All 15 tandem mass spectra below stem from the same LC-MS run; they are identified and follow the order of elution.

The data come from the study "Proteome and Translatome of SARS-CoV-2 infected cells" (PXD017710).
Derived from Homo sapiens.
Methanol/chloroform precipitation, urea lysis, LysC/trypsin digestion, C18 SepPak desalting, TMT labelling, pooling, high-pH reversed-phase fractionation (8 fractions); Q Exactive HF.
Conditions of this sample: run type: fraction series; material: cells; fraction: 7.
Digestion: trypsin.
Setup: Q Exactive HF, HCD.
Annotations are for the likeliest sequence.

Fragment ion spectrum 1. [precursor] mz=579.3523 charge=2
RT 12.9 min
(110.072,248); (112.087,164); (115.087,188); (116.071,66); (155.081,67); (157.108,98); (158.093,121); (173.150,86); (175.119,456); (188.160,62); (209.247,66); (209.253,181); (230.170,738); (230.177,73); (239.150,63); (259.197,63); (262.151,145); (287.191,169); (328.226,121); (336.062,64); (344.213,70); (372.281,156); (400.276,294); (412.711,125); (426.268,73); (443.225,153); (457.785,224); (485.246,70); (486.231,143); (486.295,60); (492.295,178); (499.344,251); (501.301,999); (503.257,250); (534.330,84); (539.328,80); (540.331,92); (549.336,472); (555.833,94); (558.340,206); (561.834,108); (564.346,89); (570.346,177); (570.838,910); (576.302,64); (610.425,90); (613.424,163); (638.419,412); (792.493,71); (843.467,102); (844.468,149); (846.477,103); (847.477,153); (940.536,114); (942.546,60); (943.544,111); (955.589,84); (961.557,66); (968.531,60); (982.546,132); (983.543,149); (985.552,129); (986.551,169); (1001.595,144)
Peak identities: y(1) (175.119); y(2) (262.151); y(5) (503.257); b(1) (287.191); b(2) (400.276); b(3) (499.344); b(4)(2+) (328.226); b(8)(2+) (492.295); y(1)-H2O (157.108); y(1)-NH3 (158.093); y(5)-H2O (485.246); y(5)-NH3 (486.231); b(4)-NH3 (638.419); b(6)-NH3 (792.493); a(1) (259.197); a(2) (372.281); p-H2O(2+) (570.346); p-NH3(2+) (570.838); immonium R-NH3 (112.087); cleaved tag (230.170)
Proposed peptide: (tmt)-GLVRPGSSR (confidence 98%)
Error: +1.8 ppm; Taxon: Homo sapiens; Neutral mass: 1156.690 Da

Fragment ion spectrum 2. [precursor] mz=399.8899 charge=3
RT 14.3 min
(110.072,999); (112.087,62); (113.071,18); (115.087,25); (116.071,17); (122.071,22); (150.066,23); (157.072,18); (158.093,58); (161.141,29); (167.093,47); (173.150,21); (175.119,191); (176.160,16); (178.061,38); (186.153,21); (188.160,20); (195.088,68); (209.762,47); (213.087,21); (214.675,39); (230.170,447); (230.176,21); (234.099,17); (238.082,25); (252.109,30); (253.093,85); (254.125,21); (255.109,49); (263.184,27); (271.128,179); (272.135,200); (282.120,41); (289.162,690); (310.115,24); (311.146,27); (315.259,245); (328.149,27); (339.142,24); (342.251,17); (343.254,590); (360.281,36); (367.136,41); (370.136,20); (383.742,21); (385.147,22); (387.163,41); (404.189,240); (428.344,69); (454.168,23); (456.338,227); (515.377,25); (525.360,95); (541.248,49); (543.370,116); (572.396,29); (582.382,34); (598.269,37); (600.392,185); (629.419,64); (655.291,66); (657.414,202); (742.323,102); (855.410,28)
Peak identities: y(1) (175.119); y(2) (289.162); y(3) (404.189); y(4) (541.248); y(4)(2+) (271.128); y(5) (598.269); y(6) (655.291); y(6)(2+) (328.149); y(7) (742.323); y(8) (855.410); b(1) (343.254); b(2) (456.338); b(3) (543.370); b(4) (600.392); b(5) (657.414); y(1)-NH3 (158.093); y(2)-NH3 (272.135); y(3)-NH3 (387.163); b(3)-H2O (525.360); b(4)-H2O (582.382); a(1) (315.259); a(2) (428.344); a(3) (515.377); a(4) (572.396); a(5) (629.419); internal-GH-CO (167.093); internal-GH (195.088); internal-GGH (252.109); internal-HD (253.093); internal-GHD (310.115); internal-SGGH (339.142); internal-HDN (367.136); immonium H (110.072); immonium R-NH3 (112.087); cleaved tag (230.170)
Proposed peptide: (tmt)-LISGGHDNR (confidence 99%)
Error: +1.2 ppm; Taxon: Homo sapiens; Neutral mass: 1196.648 Da

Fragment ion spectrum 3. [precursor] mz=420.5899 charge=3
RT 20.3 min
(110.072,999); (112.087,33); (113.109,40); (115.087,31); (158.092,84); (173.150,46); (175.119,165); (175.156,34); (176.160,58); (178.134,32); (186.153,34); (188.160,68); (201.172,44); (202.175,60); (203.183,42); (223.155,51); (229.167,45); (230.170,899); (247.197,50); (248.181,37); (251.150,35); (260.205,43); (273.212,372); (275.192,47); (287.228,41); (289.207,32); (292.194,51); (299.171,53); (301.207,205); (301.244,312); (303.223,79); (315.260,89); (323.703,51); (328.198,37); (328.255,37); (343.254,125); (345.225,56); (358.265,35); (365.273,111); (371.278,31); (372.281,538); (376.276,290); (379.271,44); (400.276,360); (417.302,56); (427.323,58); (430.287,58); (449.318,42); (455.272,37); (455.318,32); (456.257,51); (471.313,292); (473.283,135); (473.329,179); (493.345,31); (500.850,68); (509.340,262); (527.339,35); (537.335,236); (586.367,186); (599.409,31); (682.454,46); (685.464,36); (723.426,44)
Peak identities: y(1) (175.119); y(3) (345.225); y(4) (473.283); y(5) (586.367); y(6) (723.426); b(1) (343.254); b(2) (400.276); b(3) (537.335); y(1)-NH3 (158.092); y(3)-NH3 (328.198); y(4)-H2O (455.272); y(4)-NH3 (456.257); a(1) (315.260); a(2) (372.281); a(3) (509.340); internal-HL-CO (223.155); internal-HL (251.150); internal-LQG (299.171); immonium H (110.072); immonium R-NH3 (112.087); cleaved tag (230.170)
Proposed peptide: (tmt)-LGHHLQGLR (confidence 99%)
Error: +1.4 ppm; Taxon: Homo sapiens; Neutral mass: 1258.748 Da

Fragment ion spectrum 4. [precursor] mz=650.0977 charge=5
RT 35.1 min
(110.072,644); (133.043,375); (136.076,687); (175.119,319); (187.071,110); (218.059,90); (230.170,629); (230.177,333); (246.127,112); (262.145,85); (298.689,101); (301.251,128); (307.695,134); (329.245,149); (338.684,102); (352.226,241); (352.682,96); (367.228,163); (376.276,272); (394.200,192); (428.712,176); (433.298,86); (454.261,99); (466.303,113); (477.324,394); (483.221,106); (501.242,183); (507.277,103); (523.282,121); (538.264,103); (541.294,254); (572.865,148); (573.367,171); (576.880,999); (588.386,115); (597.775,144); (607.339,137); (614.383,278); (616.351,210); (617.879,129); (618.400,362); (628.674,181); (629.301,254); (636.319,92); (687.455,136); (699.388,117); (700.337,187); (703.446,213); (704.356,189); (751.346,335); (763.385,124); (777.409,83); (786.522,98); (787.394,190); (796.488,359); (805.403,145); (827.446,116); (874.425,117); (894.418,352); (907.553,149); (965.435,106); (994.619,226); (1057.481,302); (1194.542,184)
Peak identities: y(1) (175.119); y(4) (501.242); y(6) (629.301); y(7) (700.337); y(9) (894.418); y(10) (1057.481); y(11) (1194.542); y(11)(2+) (597.775); b(1) (367.228); b(2) (454.261); b(3) (541.294); b(4) (704.356); b(4)(2+) (352.682); b(5) (805.403); b(6) (965.435); b(6)(2+) (483.221); b(3)-H2O (523.282); b(3)-H2O(2+) (262.145); b(5)-H2O (787.394); b(5)-H2O(2+) (394.200); a(5) (777.409); immonium H (110.072); immonium C(cam) (133.043); immonium Y (136.076); cleaved tag (230.170)
Proposed peptide: (tmt)-HSSYTC(cam)IC(cam)GSGENSAVLHYGHAGAPNDR (confidence 90%)
Error: -1.5 ppm; Taxon: Homo sapiens; Neutral mass: 3245.452 Da

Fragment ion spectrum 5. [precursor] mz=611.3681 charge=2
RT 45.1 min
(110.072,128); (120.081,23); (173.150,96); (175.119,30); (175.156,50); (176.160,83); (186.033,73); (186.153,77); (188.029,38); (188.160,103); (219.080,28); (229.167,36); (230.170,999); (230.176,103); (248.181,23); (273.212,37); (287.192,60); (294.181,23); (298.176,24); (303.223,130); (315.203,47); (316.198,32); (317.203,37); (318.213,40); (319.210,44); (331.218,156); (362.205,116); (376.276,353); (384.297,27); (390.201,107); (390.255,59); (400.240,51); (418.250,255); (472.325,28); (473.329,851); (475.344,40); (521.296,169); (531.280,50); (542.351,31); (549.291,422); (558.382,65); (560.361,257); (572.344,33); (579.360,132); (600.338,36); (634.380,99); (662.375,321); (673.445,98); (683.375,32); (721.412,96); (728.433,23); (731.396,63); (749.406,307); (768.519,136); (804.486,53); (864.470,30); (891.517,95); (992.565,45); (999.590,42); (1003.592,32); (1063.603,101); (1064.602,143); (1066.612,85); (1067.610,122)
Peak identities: y(1) (376.276); y(2) (473.329); y(3) (560.361); y(4) (673.445); y(5) (804.486); y(6) (891.517); b(1) (331.218); b(2) (418.250); b(3) (549.291); b(4) (662.375); b(5) (749.406); y(3)-H2O (542.351); b(2)-H2O (400.240); b(3)-H2O (531.280); b(5)-H2O (731.396); a(1) (303.223); a(2) (390.255); a(3) (521.296); a(4) (634.380); a(5) (721.412); internal-SM (219.080); internal-LSP (298.176); cleaved tag (230.170)
Proposed peptide: (tmt)-TSMLSPK(tmt) (confidence 99%)
Error: +1.0 ppm; Taxon: Homo sapiens; Neutral mass: 1220.722 Da

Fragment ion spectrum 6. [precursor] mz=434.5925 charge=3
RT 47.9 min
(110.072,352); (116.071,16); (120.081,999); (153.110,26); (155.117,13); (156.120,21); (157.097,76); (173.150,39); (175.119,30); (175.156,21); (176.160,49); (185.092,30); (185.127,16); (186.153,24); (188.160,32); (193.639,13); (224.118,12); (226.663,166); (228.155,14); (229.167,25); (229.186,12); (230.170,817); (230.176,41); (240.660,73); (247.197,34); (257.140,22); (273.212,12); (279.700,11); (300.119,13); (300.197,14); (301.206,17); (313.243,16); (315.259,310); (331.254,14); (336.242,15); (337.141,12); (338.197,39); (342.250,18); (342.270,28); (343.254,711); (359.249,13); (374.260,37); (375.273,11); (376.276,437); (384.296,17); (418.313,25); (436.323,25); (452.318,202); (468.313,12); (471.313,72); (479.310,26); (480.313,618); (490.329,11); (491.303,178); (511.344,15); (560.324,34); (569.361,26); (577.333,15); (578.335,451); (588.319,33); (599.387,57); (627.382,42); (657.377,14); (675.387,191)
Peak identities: y(1) (376.276); y(2) (491.303); y(3) (578.335); y(4) (675.387); y(4)(2+) (338.197); b(1) (343.254); b(2) (480.313); b(2)(2+) (240.660); b(3) (627.382); y(1)-NH3 (359.249); y(3)-H2O (560.324); y(4)-H2O (657.377); a(1) (315.259); a(2) (452.318); a(3) (599.387); internal-PS-CO (157.097); internal-PS (185.092); internal-PSD (300.119); immonium H (110.072); immonium F (120.081); cleaved tag (230.170)
Proposed peptide: (tmt)-IHFPSDK(tmt) (confidence 99%)
Error: +0.9 ppm; Taxon: Homo sapiens; Neutral mass: 1300.756 Da

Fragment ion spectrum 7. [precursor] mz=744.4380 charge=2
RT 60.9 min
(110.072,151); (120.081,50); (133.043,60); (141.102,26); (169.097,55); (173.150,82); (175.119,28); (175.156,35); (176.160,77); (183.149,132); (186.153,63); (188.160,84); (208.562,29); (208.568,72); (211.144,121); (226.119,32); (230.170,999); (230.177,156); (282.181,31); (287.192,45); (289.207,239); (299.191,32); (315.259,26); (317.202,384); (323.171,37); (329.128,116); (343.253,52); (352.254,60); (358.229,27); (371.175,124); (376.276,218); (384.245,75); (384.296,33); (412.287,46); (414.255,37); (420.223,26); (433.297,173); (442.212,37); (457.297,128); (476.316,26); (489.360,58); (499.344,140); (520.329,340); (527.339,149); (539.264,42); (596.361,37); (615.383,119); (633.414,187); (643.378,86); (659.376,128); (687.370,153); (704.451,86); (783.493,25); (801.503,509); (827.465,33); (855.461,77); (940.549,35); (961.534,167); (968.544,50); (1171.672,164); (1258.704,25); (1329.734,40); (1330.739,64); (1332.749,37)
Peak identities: y(1) (376.276); y(2) (433.297); y(3) (520.329); y(4) (633.414); y(5) (704.451); y(6) (801.503); y(7) (961.534); y(9) (1171.672); b(1) (317.202); b(2) (414.255); b(3) (527.339); b(4) (687.370); b(6) (855.461); b(7) (968.544); y(6)-H2O (783.493); a(1) (289.207); a(3) (499.344); a(4) (659.376); a(6) (827.465); a(7) (940.549); internal-PA-CO (141.102); internal-PA (169.097); internal-PI-CO (183.149); internal-PI (211.144); internal-PAL (282.181); internal-C(cam)PA (329.128); internal-PIC(cam) (371.175); internal-IC(cam)PA (442.212); internal-PIC(cam)PA (539.264); immonium C(cam) (133.043); cleaved tag (230.170)
Proposed peptide: (tmt)-SPIC(cam)PALSGK(tmt) (confidence 99%)
Error: +2.1 ppm; Taxon: Homo sapiens; Neutral mass: 1486.861 Da

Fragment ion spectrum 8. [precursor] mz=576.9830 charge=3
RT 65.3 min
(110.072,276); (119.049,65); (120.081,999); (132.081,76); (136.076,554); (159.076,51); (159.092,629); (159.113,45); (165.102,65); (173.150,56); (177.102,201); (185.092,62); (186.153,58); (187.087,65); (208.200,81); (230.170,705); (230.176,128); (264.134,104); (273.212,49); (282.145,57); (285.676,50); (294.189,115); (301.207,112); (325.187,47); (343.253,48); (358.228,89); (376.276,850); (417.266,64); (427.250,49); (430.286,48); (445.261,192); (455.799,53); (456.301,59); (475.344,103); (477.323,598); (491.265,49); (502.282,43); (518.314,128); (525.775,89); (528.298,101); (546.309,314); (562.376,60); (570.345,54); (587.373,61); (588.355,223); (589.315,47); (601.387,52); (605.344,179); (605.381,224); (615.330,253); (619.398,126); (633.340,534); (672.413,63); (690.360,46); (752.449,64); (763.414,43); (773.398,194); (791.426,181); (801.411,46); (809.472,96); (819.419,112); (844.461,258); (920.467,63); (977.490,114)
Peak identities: y(1) (376.276); y(2) (477.323); y(3) (605.381); y(4) (752.449); y(5) (809.472); b(1) (301.207); b(2) (358.228); b(3) (445.261); b(4) (546.309); b(5) (633.340); b(6) (819.419); b(7) (920.467); b(8) (977.490); y(3)-H2O (587.373); y(3)-NH3 (588.355); y(3)-H2O(2+) (294.189); b(3)-H2O (427.250); b(4)-H2O (528.298); b(5)-H2O (615.330); b(6)-H2O (801.411); a(1) (273.212); a(3) (417.266); a(4) (518.314); a(5) (605.344); a(6) (791.426); internal-TG (159.076); immonium F (120.081); immonium W (159.092); cleaved tag (230.170)
Proposed peptide: (tmt)-AGSTSWTGFQTK(tmt) (confidence 99%)
Error: +1.4 ppm; Taxon: Homo sapiens; Neutral mass: 1727.927 Da
Likely also present: (tmt)-LSLEGDHSTPPSAYGSVK(tmt), charge 4, m/z 576.56; its peaks: b(2) (430.286); y(2) (475.344); y(3) (562.376); y(4) (619.398); b(4) (672.413); b(6) (844.461)

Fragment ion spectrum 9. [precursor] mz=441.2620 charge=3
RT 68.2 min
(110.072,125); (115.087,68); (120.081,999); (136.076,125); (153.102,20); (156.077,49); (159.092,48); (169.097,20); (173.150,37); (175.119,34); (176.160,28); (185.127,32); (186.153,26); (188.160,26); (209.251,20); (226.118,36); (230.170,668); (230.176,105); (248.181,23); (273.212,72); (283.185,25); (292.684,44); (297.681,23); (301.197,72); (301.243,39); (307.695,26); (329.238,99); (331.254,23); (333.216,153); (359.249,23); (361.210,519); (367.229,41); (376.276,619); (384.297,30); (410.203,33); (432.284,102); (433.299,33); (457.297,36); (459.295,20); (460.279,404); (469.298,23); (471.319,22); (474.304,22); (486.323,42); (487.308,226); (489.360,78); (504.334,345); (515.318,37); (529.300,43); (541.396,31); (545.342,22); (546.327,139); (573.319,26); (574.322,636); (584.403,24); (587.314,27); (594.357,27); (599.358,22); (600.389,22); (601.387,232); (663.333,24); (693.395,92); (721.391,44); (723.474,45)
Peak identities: y(1) (376.276); y(2) (504.334); y(3) (601.387); y(3)(2+) (301.197); b(1) (361.210); b(2) (460.279); b(3) (574.322); b(4) (721.391); y(1)-NH3 (359.249); y(2)-H2O (486.323); y(2)-NH3 (487.308); y(3)-NH3(2+) (292.684); a(1) (333.216); a(2) (432.284); a(3) (546.327); a(4) (693.395); internal-PQ (226.118); immonium F (120.081); cleaved tag (230.170)
Proposed peptide: (tmt)-MVNFPQK(tmt) (confidence 99%)
Error: +0.9 ppm; Taxon: Homo sapiens; Neutral mass: 1320.764 Da

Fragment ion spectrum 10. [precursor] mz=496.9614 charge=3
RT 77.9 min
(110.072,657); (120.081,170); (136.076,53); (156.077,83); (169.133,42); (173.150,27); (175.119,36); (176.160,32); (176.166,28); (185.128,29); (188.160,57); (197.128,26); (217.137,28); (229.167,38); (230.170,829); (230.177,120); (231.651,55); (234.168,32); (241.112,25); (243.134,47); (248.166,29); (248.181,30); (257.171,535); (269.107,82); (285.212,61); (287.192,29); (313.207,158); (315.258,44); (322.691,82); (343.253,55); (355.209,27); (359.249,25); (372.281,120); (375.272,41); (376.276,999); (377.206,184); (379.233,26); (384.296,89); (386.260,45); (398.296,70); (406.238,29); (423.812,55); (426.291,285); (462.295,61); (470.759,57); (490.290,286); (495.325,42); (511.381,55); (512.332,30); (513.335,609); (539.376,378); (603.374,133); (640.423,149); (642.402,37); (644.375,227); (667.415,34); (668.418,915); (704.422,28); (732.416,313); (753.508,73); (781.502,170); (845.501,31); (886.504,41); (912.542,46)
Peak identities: y(1) (376.276); y(2) (513.335); y(2)(2+) (257.171); y(3) (644.375); y(3)(2+) (322.691); y(4)(2+) (379.233); y(5) (886.504); b(1) (377.206); b(2) (490.290); b(3) (603.374); b(4) (732.416); b(5) (845.501); y(1)-NH3 (359.249); y(2)-H2O (495.325); b(2)-CH4SO (426.291); b(3)-CH4SO (539.376); b(4)-CH4SO (668.418); b(5)-CH4SO (781.502); b(6)-CH4SO (912.542); a(2) (462.295); a(4) (704.422); internal-MH-CO (241.112); internal-LE (243.134); internal-MH (269.107); immonium H (110.072); cleaved tag (230.170)
Proposed peptide: (tmt)-M(ox)ILEIMHK(tmt) (confidence 99%)
Error: +0.9 ppm; Taxon: Homo sapiens; Neutral mass: 1487.862 Da

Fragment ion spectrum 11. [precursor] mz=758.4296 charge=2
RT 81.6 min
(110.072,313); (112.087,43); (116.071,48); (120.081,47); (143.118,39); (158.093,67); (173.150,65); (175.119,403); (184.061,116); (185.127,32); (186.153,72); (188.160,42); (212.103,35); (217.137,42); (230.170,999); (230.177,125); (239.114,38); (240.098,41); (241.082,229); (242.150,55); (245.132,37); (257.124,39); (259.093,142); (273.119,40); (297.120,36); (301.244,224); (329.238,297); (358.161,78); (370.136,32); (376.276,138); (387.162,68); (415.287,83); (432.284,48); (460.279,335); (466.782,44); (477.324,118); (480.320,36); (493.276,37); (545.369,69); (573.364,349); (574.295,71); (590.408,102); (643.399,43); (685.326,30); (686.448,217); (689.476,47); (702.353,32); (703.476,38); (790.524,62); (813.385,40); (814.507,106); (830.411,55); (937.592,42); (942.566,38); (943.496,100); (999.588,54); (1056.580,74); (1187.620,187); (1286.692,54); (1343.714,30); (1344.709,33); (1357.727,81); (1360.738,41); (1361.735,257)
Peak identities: y(1) (175.119); y(5) (574.295); y(6) (702.353); y(7) (830.411); y(8) (943.496); y(9) (1056.580); y(10) (1187.620); b(1) (329.238); b(2) (460.279); b(3) (573.364); b(4) (686.448); b(5) (814.507); b(6) (942.566); b(7) (999.588); y(1)-NH3 (158.093); y(2)-NH3 (273.119); y(3)-NH3 (387.162); y(6)-NH3 (685.326); y(7)-NH3 (813.385); a(1) (301.244); a(2) (432.284); a(3) (545.369); internal-ML-CO (217.137); internal-LQ (242.150); internal-ML (245.132); internal-QQ (257.124); immonium R-NH3 (112.087); cleaved tag (230.170)
Proposed peptide: (tmt)-VMLLQQGLNDR (confidence 99%)
Error: +0.3 ppm; Taxon: Homo sapiens; Neutral mass: 1514.845 Da

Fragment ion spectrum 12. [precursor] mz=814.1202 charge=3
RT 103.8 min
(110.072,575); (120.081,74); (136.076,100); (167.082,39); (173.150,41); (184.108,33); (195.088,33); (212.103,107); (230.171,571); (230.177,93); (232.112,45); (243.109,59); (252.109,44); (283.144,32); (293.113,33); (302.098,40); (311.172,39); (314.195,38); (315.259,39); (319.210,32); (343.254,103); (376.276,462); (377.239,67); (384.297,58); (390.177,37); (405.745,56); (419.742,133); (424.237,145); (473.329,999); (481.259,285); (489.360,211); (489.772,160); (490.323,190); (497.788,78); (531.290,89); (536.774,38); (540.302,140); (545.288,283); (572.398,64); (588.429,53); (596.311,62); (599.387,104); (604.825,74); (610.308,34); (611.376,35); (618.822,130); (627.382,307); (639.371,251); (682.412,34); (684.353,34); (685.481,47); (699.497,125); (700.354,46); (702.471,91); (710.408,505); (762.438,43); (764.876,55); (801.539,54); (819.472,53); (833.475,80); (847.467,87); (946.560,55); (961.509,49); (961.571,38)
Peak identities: y(1) (376.276); y(2) (473.329); y(3) (572.398); y(4) (685.481); b(1) (377.239); b(2) (540.302); b(3) (639.371); b(4) (710.408); b(5) (847.467); b(5)(2+) (424.237); b(6) (961.509); b(6)(2+) (481.259); b(7)(2+) (545.288); b(8)(2+) (618.822); b(9)(2+) (700.354); b(10)(2+) (764.876); b(7)-NH3(2+) (536.774); b(8)-NH3(2+) (610.308); a(3) (611.376); a(4) (682.412); a(5) (819.472); internal-NQ (243.109); internal-HN (252.109); internal-YE (293.113); internal-NQF (390.177); immonium H (110.072); immonium F (120.081); immonium Y (136.076); cleaved tag (230.171)
Proposed peptide: (tmt)-FYVAHNQFYEQVLVPK(tmt) (confidence 99%)
Error: +1.3 ppm; Taxon: Homo sapiens; Neutral mass: 2439.339 Da

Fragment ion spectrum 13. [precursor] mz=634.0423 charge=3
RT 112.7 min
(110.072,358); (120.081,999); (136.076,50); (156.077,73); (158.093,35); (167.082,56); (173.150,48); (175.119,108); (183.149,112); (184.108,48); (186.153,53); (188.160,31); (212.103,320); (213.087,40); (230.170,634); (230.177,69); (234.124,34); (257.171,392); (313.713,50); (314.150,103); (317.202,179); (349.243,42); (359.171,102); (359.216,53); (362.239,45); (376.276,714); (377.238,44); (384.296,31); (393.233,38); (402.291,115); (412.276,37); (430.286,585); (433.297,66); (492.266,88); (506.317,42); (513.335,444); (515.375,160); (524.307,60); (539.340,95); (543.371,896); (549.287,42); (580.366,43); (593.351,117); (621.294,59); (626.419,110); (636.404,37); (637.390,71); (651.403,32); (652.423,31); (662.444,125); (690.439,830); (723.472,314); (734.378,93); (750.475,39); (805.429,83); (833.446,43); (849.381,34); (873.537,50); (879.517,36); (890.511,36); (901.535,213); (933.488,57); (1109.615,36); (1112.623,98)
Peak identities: y(1) (376.276); y(2) (513.335); y(2)(2+) (257.171); y(3) (626.419); y(3)(2+) (313.713); y(4) (723.472); y(4)(2+) (362.239); b(1) (317.202); b(2) (430.286); b(3) (543.371); b(4) (690.439); b(6) (901.535); b(2)-H2O (412.276); a(2) (402.291); a(3) (515.375); a(4) (662.444); a(6) (873.537); internal-PN-CO (184.108); internal-PN (212.103); internal-FPN (359.171); immonium H (110.072); immonium F (120.081); cleaved tag (230.170)
Proposed peptide: (tmt)-SLIFPNFEPLHK(tmt) (confidence 99%)
Error: +1.4 ppm; Taxon: Homo sapiens; Neutral mass: 1899.105 Da
Likely also present: (tmt)-EMMLVTSGAVAFGK(tmt), charge 3, m/z 633.69; its peaks: y(2) (433.297); y(3) (580.366); b(3) (621.294); y(4) (651.403); b(4) (734.378); y(5) (750.475); b(5) (833.446)

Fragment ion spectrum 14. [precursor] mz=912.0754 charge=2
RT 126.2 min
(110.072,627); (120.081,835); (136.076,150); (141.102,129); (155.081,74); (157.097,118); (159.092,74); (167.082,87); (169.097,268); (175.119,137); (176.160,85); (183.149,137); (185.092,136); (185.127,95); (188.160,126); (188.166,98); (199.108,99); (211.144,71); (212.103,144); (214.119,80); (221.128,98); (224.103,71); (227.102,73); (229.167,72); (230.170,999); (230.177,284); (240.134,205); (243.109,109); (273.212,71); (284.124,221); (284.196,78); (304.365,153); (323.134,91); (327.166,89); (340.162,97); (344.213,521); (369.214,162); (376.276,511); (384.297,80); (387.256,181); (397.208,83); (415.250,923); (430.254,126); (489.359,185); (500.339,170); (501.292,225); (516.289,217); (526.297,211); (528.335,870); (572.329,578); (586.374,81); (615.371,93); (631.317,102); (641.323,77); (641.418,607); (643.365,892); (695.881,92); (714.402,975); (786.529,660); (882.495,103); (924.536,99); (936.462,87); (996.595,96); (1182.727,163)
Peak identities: y(1) (376.276); y(2) (489.359); y(5) (786.529); y(9) (1182.727); b(1) (344.213); b(2) (415.250); b(3) (528.335); b(4) (641.418); b(7) (924.536); a(2) (387.256); a(3) (500.339); internal-PEG (284.124); internal-LPEG (397.208); cleaved tag (230.170)
Proposed peptide: (tmt)-NALLPEGIPSLLK(tmt) (confidence 99%)
Error: +1.6 ppm; Taxon: Homo sapiens; Neutral mass: 1822.136 Da

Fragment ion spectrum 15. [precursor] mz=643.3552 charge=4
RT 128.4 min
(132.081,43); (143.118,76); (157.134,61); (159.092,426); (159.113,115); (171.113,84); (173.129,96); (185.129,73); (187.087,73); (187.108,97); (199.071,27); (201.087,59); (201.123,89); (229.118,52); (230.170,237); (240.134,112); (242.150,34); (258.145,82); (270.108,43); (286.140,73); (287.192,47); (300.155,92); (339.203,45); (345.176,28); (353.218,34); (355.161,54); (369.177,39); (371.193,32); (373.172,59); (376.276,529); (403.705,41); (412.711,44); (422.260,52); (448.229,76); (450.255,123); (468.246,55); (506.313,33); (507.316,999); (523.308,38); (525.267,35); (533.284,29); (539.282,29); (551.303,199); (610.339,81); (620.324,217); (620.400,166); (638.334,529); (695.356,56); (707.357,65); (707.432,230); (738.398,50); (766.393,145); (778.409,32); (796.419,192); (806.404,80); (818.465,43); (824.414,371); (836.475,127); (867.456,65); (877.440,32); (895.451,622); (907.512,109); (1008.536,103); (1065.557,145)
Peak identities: y(1) (376.276); y(2) (507.316); y(3) (620.400); y(4) (707.432); y(5) (836.475); y(6) (907.512); b(1) (287.192); b(2) (450.255); b(3) (551.303); b(4) (638.334); b(5) (824.414); b(6) (895.451); b(7) (1008.536); b(8) (1065.557); y(5)-H2O (818.465); b(4)-H2O (620.324); b(5)-H2O (806.404); b(6)-H2O (877.440); a(2) (422.260); a(3) (523.308); a(4) (610.339); a(5) (796.419); a(6) (867.456); internal-IG-CO (143.118); internal-AI-CO (157.134); internal-SV-CO (159.113); internal-IG (171.113); internal-LS-CO (173.129); internal-AI (185.129); internal-SV (187.108); internal-AE (201.087); internal-LS (201.123); internal-DL (229.118); internal-GLS-H2O (240.134); internal-AIG (242.150); internal-GLS (258.145); internal-VAD (286.140); internal-ADL (300.155); internal-ADLA (371.193); internal-SVAD (373.172); immonium W (159.092); cleaved tag (230.170)
Proposed peptide: (tmt)-GYTSWAIGLSVADLAESIMK(tmt) (confidence 99%)
Error: +1.9 ppm; Taxon: Homo sapiens; Neutral mass: 2569.392 Da